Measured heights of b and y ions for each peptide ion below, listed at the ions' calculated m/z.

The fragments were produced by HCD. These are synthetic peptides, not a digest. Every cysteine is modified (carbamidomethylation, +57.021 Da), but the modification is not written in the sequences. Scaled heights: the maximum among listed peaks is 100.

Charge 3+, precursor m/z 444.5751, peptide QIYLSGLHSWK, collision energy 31
147.11 39 y1
242.15 15 b2
279.15 37 y4^2
333.19 16 y2
335.69 8 y5^2
364.20 21 y6^2
405.21 2 b3
407.71 100 y7^2
420.22 28 y3
456.75 2 b8^2
464.26 38 y8^2
518.30 3 b4
545.79 24 y9^2
557.28 39 y4
593.31 3 b10^2
602.33 3 y10^2
670.37 8 y5
727.39 21 y6
814.42 83 y7
927.50 18 y8
1090.57 1 y9

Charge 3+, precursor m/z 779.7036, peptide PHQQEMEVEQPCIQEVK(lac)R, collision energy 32
175.12 55 y1
235.12 31 b2
246.12 16 b4^2
302.18 1 y4^2
310.64 2 b5^2
363.18 29 b3
366.21 13 y5^2
375.24 18 y2
376.16 15 b6^2
440.68 40 b7^2
474.30 22 y3
490.22 9 b8^2
491.24 23 b4
554.74 20 b9^2
603.35 43 y4
618.77 6 b10^2
620.28 45 b5
731.40 87 y5
751.32 39 b6
803.85 5 b13^2
844.49 76 y6
880.36 100 b7
932.40 3 b15^2
979.43 47 b8
981.94 4 b16^2
1052.00 1 y16^2
1108.47 37 b9
1236.53 34 b10

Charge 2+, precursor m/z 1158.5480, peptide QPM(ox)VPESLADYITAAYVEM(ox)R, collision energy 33
175.12 41 y1
226.12 12 b2
322.15 36 y2
451.20 55 y3
550.27 44 y4
713.33 63 y5
784.37 75 y6
855.40 42 y7
956.45 100 y8
1069.53 46 y9
1232.60 45 y10
1347.62 36 y11
1418.66 61 y12
1531.75 16 y13
1532.73 16 b14
1618.78 30 y14
1747.82 8 y15
1844.87 51 y16

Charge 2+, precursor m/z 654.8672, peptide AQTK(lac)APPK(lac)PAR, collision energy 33
175.12 4 y1
200.10 14 b2
301.15 4 b3
320.69 1 y5^2
343.21 10 y3
369.22 16 y6^2
404.74 1 y7^2
501.27 3 b4
543.32 1 y4
555.32 1 y9^2
572.30 3 b5
640.38 7 y5
737.43 100 y6
808.47 38 y7
966.53 1 b8
1008.58 12 y8
1109.63 24 y9

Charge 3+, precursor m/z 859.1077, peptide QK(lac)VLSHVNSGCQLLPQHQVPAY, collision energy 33
182.08 15 y1
253.12 14 y2
329.18 25 b2
350.17 100 y3
383.22 5 b6^2
428.25 18 b3
449.24 6 y4
489.77 3 b8^2
541.33 7 b4
561.80 3 b10^2
577.30 4 y5
714.36 13 y6
765.43 6 b6
856.41 3 y15^2
864.49 11 b7
939.47 31 y8
978.54 4 b8
1052.55 8 y9
1065.57 5 b9
1122.59 9 b10
1165.64 4 y10
1224.13 4 y21^2

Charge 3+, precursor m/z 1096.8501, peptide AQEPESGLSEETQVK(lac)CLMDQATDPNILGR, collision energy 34
175.12 29 y1
200.10 12 b2
232.14 19 y2
329.15 6 b3
345.22 26 y3
443.24 9 y8^2
669.40 100 y6
784.43 7 y7
885.48 18 y8
956.52 17 y9
1084.57 7 y10
1199.60 14 y11
1330.64 9 y12

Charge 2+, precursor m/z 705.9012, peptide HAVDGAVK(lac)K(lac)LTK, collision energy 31
147.11 65 y1
209.10 100 b2
248.16 27 y2
308.17 11 b3
361.24 6 y3
423.20 20 b4
480.22 3 b5
525.78 6 b9^2
551.26 9 b6
582.32 1 b10^2
632.85 9 b11^2
650.33 6 b7
761.48 13 y5
850.44 18 b8
860.55 2 y6
988.60 22 y8
1050.56 4 b9
1103.63 15 y9
1163.64 6 b10
1202.70 22 y10
1264.69 5 b11
1273.74 23 y11

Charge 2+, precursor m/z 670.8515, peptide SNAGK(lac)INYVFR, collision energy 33
175.12 18 y1
202.08 61 b2
273.12 15 b3
322.19 18 y2
330.14 7 b4
421.26 15 y3
506.28 3 y7^2
530.26 7 b5
534.80 1 y8^2
584.32 17 y4
643.34 2 b6
698.36 73 y5
811.45 100 y6
1011.56 29 y7
1068.58 86 y8
1139.62 46 y9

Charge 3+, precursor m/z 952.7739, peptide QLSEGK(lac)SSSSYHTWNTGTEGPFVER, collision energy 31
175.12 70 y1
242.15 56 b2
304.16 22 y2
324.18 8 y5^2
329.18 8 b3
358.18 2 b6^2
458.22 2 b4
515.25 27 b5
647.35 32 y5
682.31 9 b12^2
704.37 49 y6
715.36 8 b6
833.42 18 y7
889.43 6 b8
897.42 4 y15^2
934.46 17 y8
984.45 23 y17^2
991.48 54 y9
1027.96 13 y18^2
1063.49 22 b10
1071.48 47 y19^2
1092.53 16 y10
1105.49 4 b20^2
1171.54 5 y20^2
1200.05 38 y21^2
1206.57 59 y11
1264.57 25 y22^2
1308.09 100 y23^2
1363.61 14 b12
1392.65 5 y12
1493.70 7 y13
1630.76 5 y14